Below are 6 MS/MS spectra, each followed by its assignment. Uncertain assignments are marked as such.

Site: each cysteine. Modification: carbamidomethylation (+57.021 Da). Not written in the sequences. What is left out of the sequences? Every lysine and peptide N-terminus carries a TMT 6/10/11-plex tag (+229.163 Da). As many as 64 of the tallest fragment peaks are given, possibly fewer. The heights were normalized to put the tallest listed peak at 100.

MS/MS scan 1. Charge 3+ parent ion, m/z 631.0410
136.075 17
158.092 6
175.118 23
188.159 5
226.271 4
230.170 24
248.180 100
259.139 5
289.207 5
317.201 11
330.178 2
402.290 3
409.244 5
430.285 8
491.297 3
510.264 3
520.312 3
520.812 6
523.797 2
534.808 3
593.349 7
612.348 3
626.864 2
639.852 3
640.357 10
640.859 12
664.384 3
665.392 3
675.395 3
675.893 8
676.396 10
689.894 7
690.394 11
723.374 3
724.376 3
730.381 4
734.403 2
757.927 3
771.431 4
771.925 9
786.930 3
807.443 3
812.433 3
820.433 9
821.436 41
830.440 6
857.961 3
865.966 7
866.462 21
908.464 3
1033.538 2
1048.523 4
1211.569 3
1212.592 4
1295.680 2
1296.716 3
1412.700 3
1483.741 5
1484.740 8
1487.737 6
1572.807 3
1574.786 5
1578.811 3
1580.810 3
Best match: DKDQTILENK (45%)
Observed mass: 1890.101 Da
Peak labels:
136.075 17 unassigned
158.092 6 unassigned
175.118 23 unassigned
188.159 5 unassigned
226.271 4 unassigned
230.170 24 intact tag
248.180 100 unassigned
259.139 5 unassigned
289.207 5 unassigned
317.201 11 a1
330.178 2 unassigned
402.290 3 unassigned
409.244 5 b3^2+
430.285 8 unassigned
491.297 3 unassigned
510.264 3 unassigned
520.312 3 unassigned
520.812 6 unassigned
523.797 2 b5^2+
534.808 3 unassigned
593.349 7 unassigned
612.348 3 unassigned
626.864 2 unassigned
639.852 3 unassigned
640.357 10 unassigned
640.859 12 unassigned
664.384 3 unassigned
665.392 3 unassigned
675.395 3 unassigned
675.893 8 unassigned
676.396 10 unassigned
689.894 7 unassigned
690.394 11 unassigned
723.374 3 unassigned
724.376 3 unassigned
730.381 4 unassigned
734.403 2 unassigned
757.927 3 unassigned
771.431 4 unassigned
771.925 9 unassigned
786.930 3 unassigned
807.443 3 unassigned
812.433 3 unassigned
820.433 9 unassigned
821.436 41 unassigned
830.440 6 unassigned
857.961 3 unassigned
865.966 7 unassigned
866.462 21 unassigned
908.464 3 unassigned
1033.538 2 unassigned
1048.523 4 unassigned
1211.569 3 unassigned
1212.592 4 unassigned
1295.680 2 unassigned
1296.716 3 unassigned
1412.700 3 unassigned
1483.741 5 unassigned
1484.740 8 unassigned
1487.737 6 unassigned
1572.807 3 unassigned
1574.786 5 unassigned
1578.811 3 unassigned
1580.810 3 unassigned

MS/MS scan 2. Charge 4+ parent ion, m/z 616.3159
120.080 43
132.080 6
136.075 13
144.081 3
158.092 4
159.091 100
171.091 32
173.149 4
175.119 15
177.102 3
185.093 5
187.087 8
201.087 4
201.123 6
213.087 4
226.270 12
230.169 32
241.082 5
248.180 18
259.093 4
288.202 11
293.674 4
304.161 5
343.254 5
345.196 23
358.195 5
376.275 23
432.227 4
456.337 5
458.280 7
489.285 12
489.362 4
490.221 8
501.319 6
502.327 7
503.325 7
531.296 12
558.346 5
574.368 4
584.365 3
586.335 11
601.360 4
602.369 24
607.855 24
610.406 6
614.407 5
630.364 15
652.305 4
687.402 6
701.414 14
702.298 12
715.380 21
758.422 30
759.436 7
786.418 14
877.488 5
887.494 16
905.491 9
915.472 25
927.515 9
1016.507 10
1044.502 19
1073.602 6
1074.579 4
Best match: SATIVADLSETTIQTPDGEER (90%)
Monoisotopic mass: 2461.2387 Da
Protein: Aladin (AAAS, Q9NRG9)
Observed mass: 2461.234 Da
Peak labels:
120.080 43 unassigned
132.080 6 unassigned
136.075 13 unassigned
144.081 3 unassigned
158.092 4 y1-NH3
159.091 100 unassigned
171.091 32 unassigned
173.149 4 unassigned
175.119 15 y1
177.102 3 unassigned
185.093 5 unassigned
187.087 8 unassigned
201.087 4 unassigned
201.123 6 unassigned
213.087 4 unassigned
226.270 12 unassigned
230.169 32 intact tag
241.082 5 unassigned
248.180 18 unassigned
259.093 4 unassigned
288.202 11 unassigned
293.674 4 unassigned
304.161 5 y2
343.254 5 unassigned
345.196 23 unassigned
358.195 5 unassigned
376.275 23 unassigned
432.227 4 unassigned
456.337 5 unassigned
458.280 7 unassigned
489.285 12 b3
489.362 4 unassigned
490.221 8 y4
501.319 6 unassigned
502.327 7 unassigned
503.325 7 unassigned
531.296 12 unassigned
558.346 5 unassigned
574.368 4 unassigned
584.365 3 b4-H2O
586.335 11 unassigned
601.360 4 unassigned
602.369 24 b4
607.855 24 unassigned
610.406 6 unassigned
614.407 5 unassigned
630.364 15 unassigned
652.305 4 unassigned
687.402 6 unassigned
701.414 14 unassigned
702.298 12 y6
715.380 21 unassigned
758.422 30 unassigned
759.436 7 unassigned
786.418 14 unassigned
877.488 5 unassigned
887.494 16 b7
905.491 9 unassigned
915.472 25 unassigned
927.515 9 unassigned
1016.507 10 unassigned
1044.502 19 y9
1073.602 6 unassigned
1074.579 4 unassigned

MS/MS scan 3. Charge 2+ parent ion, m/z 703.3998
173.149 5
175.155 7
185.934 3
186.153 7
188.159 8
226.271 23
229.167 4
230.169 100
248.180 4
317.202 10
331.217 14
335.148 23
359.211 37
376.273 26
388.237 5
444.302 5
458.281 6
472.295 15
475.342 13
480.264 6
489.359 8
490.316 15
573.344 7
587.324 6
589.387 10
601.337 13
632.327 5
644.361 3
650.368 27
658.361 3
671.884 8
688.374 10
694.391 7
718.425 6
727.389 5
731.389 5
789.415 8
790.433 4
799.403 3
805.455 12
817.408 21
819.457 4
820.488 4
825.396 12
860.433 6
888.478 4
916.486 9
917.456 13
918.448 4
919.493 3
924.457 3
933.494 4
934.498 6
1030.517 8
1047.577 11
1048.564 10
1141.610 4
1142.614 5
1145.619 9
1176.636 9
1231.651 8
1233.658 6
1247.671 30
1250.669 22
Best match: ELESEVNK (99%)
Monoisotopic mass: 1404.7866 Da
Protein: Fibroleukin (FGL2, Q14314)
Observed mass: 1404.785 Da
Peak labels:
173.149 5 unassigned
175.155 7 unassigned
185.934 3 unassigned
186.153 7 unassigned
188.159 8 unassigned
226.271 23 unassigned
229.167 4 unassigned
230.169 100 intact tag
248.180 4 unassigned
317.202 10 unassigned
331.217 14 a1
335.148 23 unassigned
359.211 37 b1
376.273 26 y1
388.237 5 unassigned
444.302 5 a2
458.281 6 unassigned
472.295 15 b2
475.342 13 unassigned
480.264 6 unassigned
489.359 8 unassigned
490.316 15 y2
573.344 7 a3
587.324 6 unassigned
589.387 10 y3
601.337 13 b3
632.327 5 unassigned
644.361 3 unassigned
650.368 27 unassigned
658.361 3 unassigned
671.884 8 unassigned
688.374 10 b4
694.391 7 prec-H2O^2+
718.425 6 y4
727.389 5 unassigned
731.389 5 unassigned
789.415 8 a5
790.433 4 unassigned
799.403 3 b5-H2O
805.455 12 y5
817.408 21 b5
819.457 4 unassigned
820.488 4 unassigned
825.396 12 unassigned
860.433 6 unassigned
888.478 4 a6
916.486 9 b6
917.456 13 unassigned
918.448 4 unassigned
919.493 3 unassigned
924.457 3 unassigned
933.494 4 unassigned
934.498 6 y6
1030.517 8 b7
1047.577 11 y7
1048.564 10 unassigned
1141.610 4 unassigned
1142.614 5 unassigned
1145.619 9 unassigned
1176.636 9 unassigned
1231.651 8 unassigned
1233.658 6 unassigned
1247.671 30 unassigned
1250.669 22 unassigned

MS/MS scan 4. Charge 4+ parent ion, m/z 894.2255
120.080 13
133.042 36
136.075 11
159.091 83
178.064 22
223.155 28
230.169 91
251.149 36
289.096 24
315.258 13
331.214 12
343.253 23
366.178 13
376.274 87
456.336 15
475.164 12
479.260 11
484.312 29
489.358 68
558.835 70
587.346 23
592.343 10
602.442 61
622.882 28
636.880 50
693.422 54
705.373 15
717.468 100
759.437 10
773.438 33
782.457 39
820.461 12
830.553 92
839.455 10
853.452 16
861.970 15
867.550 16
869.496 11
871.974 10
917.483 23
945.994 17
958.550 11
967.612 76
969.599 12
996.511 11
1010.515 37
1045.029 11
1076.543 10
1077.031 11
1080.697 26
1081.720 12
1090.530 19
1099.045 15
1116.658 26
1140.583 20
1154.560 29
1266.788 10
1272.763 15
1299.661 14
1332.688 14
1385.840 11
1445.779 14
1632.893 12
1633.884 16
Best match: TALKEDGVLCCQGECQWLHLDLIK (99%)
Monoisotopic mass: 3572.8762 Da
Protein: Spermidine synthase (SRM, P19623)
Observed mass: 3572.873 Da
Peak labels:
120.080 13 unassigned
133.042 36 C(cam) immonium
136.075 11 unassigned
159.091 83 W immonium
178.064 22 unassigned
223.155 28 int(LH-CO)
230.169 91 intact tag
251.149 36 int(LH)
289.096 24 int(CQ)
315.258 13 unassigned
331.214 12 b1
343.253 23 unassigned
366.178 13 int(HLD)
376.274 87 y1
456.336 15 unassigned
475.164 12 unassigned
479.260 11 int(LHLD)
484.312 29 y6^2+
489.358 68 y2
558.835 70 b6^2+
587.346 23 b7^2+
592.343 10 unassigned
602.442 61 y3
622.882 28 unassigned
636.880 50 b8^2+
693.422 54 b9^2+
705.373 15 unassigned
717.468 100 y4
759.437 10 unassigned
773.438 33 b10^2+
782.457 39 unassigned
820.461 12 unassigned
830.553 92 y5
839.455 10 unassigned
853.452 16 b11^2+
861.970 15 y12-H2O^2+
867.550 16 unassigned
869.496 11 unassigned
871.974 10 unassigned
917.483 23 b12^2+
945.994 17 b13^2+
958.550 11 unassigned
967.612 76 y6
969.599 12 unassigned
996.511 11 unassigned
1010.515 37 b14^2+
1045.029 11 unassigned
1076.543 10 unassigned
1077.031 11 unassigned
1080.697 26 y7
1081.720 12 unassigned
1090.530 19 b15^2+
1099.045 15 unassigned
1116.658 26 b6
1140.583 20 unassigned
1154.560 29 b16^2+
1266.788 10 unassigned
1272.763 15 b8
1299.661 14 unassigned
1332.688 14 unassigned
1385.840 11 b9
1445.779 14 unassigned
1632.893 12 unassigned
1633.884 16 unassigned

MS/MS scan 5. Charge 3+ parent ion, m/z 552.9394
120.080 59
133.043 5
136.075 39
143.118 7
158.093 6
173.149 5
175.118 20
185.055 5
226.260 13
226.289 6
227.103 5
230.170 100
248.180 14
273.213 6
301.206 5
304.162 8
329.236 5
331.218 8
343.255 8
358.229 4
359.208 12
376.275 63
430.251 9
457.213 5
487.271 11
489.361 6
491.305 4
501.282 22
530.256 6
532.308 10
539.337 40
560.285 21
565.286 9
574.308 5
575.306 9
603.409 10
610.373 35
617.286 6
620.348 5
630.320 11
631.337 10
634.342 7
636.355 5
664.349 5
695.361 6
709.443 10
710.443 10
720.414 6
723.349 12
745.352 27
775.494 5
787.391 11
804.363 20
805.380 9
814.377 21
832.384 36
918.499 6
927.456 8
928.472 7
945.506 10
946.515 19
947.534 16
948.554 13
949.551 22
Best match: ESNYFGLSPEER (99%)
Monoisotopic mass: 1655.7994 Da
Protein: OTU domain-containing protein 4 (OTUD4, Q01804)
Observed mass: 1655.796 Da
Peak labels:
120.080 59 F immonium
133.043 5 unassigned
136.075 39 Y immonium
143.118 7 unassigned
158.093 6 y1-NH3
173.149 5 unassigned
175.118 20 y1
185.055 5 unassigned
226.260 13 unassigned
226.289 6 unassigned
227.103 5 unassigned
230.170 100 intact tag
248.180 14 unassigned
273.213 6 unassigned
301.206 5 unassigned
304.162 8 y2
329.236 5 unassigned
331.218 8 a1
343.255 8 unassigned
358.229 4 unassigned
359.208 12 b1
376.275 63 unassigned
430.251 9 unassigned
457.213 5 unassigned
487.271 11 unassigned
489.361 6 unassigned
491.305 4 unassigned
501.282 22 unassigned
530.256 6 y4
532.308 10 unassigned
539.337 40 unassigned
560.285 21 b3
565.286 9 unassigned
574.308 5 unassigned
575.306 9 unassigned
603.409 10 unassigned
610.373 35 unassigned
617.286 6 y5
620.348 5 unassigned
630.320 11 unassigned
631.337 10 unassigned
634.342 7 unassigned
636.355 5 unassigned
664.349 5 unassigned
695.361 6 unassigned
709.443 10 unassigned
710.443 10 unassigned
720.414 6 unassigned
723.349 12 b4
745.352 27 unassigned
775.494 5 unassigned
787.391 11 y7
804.363 20 unassigned
805.380 9 unassigned
814.377 21 unassigned
832.384 36 unassigned
918.499 6 unassigned
927.456 8 unassigned
928.472 7 unassigned
945.506 10 unassigned
946.515 19 unassigned
947.534 16 unassigned
948.554 13 unassigned
949.551 22 unassigned

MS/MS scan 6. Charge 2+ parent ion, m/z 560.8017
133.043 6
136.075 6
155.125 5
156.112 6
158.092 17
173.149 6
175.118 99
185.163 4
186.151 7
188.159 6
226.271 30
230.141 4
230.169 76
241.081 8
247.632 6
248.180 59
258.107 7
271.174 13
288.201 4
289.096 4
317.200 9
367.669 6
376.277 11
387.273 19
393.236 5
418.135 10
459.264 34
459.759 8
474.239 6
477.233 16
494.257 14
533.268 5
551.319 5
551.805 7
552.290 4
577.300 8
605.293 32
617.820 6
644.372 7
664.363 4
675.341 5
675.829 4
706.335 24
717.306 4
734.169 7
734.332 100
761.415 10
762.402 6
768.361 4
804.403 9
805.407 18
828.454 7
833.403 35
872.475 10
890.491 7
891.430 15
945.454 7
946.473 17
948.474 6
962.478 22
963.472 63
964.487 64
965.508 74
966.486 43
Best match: SCQEVLR (99%)
Monoisotopic mass: 1119.5909 Da
Protein: DNA fragmentation factor subunit beta (DFFB, O76075)
Observed mass: 1119.589 Da
Peak labels:
133.043 6 C(cam) immonium
136.075 6 unassigned
155.125 5 unassigned
156.112 6 unassigned
158.092 17 y1-NH3
173.149 6 unassigned
175.118 99 y1
185.163 4 unassigned
186.151 7 unassigned
188.159 6 unassigned
226.271 30 unassigned
230.141 4 unassigned
230.169 76 intact tag
241.081 8 unassigned
247.632 6 unassigned
248.180 59 unassigned
258.107 7 unassigned
271.174 13 y2-NH3
288.201 4 y2
289.096 4 unassigned
317.200 9 b1
367.669 6 unassigned
376.277 11 unassigned
387.273 19 y3
393.236 5 unassigned
418.135 10 int(CQE)
459.264 34 unassigned
459.759 8 unassigned
474.239 6 unassigned
477.233 16 b2
494.257 14 unassigned
533.268 5 unassigned
551.319 5 unassigned
551.805 7 prec-H2O^2+
552.290 4 prec-NH3^2+
577.300 8 a3
605.293 32 b3
617.820 6 unassigned
644.372 7 y5
664.363 4 unassigned
675.341 5 unassigned
675.829 4 unassigned
706.335 24 a4
717.306 4 b4-NH3
734.169 7 unassigned
734.332 100 b4
761.415 10 unassigned
762.402 6 unassigned
768.361 4 unassigned
804.403 9 y6
805.407 18 a5
828.454 7 unassigned
833.403 35 b5
872.475 10 unassigned
890.491 7 unassigned
891.430 15 unassigned
945.454 7 unassigned
946.473 17 b6
948.474 6 unassigned
962.478 22 unassigned
963.472 63 unassigned
964.487 64 unassigned
965.508 74 unassigned
966.486 43 unassigned

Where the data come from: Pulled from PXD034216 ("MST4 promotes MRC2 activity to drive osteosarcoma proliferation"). Origin (species): Homo sapiens. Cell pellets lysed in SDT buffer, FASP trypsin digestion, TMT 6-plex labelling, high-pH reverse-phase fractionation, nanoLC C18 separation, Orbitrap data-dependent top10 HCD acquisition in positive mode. The sample: strain: SaOS-2; material: osteosarcoma cells; tmt mix: MST4 overexpression and empty vector control, three replicates each. Protein cleavage by trypsin. Fragmentation by HCD; spectra measured on Orbitrap Fusion.